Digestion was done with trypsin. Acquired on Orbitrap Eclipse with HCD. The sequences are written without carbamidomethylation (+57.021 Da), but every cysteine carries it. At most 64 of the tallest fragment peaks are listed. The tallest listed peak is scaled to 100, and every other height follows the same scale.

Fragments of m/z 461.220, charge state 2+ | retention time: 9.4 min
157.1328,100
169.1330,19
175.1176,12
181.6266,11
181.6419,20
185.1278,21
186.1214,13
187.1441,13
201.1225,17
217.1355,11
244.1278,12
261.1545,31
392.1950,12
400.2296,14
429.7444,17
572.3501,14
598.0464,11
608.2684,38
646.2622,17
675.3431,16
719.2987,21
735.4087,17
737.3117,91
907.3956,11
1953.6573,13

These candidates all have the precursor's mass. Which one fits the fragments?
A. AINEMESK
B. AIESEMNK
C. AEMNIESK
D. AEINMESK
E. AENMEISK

B, namely AIESEMNK.

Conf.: confident
Fragment assignments:
261.1545 y2+ +NK
392.1950 y3+ +M
608.2684 y5+ +SE
737.3117 y6+ +E
185.1278 b2+ +AI
244.1278 y2-NH3+
719.2987 y6-H2O+
157.1328 a2+